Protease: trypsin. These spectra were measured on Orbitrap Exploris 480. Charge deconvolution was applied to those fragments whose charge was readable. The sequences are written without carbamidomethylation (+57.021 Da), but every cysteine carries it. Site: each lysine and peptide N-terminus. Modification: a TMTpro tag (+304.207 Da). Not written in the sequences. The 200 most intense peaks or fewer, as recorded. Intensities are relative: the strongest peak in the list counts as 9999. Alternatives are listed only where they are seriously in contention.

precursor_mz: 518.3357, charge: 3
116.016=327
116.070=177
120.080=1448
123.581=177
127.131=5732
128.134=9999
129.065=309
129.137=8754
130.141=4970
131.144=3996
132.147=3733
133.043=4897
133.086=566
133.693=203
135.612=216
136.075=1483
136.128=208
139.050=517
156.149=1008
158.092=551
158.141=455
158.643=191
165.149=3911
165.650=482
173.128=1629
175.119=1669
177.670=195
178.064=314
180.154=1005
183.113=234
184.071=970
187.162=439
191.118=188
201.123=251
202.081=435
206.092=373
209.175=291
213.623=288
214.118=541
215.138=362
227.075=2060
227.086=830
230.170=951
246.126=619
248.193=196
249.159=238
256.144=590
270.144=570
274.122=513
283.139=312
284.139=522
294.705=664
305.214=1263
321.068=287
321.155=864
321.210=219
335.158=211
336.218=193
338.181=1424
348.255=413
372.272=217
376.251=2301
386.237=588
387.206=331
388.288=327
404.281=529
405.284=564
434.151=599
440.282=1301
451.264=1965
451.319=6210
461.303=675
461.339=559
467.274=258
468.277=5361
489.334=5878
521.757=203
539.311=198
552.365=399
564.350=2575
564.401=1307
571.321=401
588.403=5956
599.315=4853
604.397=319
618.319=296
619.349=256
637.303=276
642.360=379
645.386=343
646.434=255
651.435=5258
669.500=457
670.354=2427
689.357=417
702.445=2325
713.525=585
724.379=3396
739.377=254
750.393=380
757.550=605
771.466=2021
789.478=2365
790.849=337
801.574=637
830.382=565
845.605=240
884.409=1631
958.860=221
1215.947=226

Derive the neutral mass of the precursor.
It comes to 1551.985 Da, via (m/z − 1.00728) × 3.

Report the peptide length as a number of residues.
Residues: 9.

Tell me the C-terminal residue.
Lysine, written K.

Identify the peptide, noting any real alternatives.
  AIVNSISLK 0.99

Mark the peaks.
451.32 y1 +K, 564.40 y2 +L, 651.44 y3 +S, 376.25 b1 +A, 489.33 b2 +I, 588.40 b3 +V, 702.45 b4 +N, 789.48 b5 +S, 771.47 b5-H2O, 348.26 a1, 461.34 a2, 305.21 whole tag, 127.13 reporter, 128.13 reporter, 129.14 reporter, 130.14 reporter, 131.14 reporter, 132.15 reporter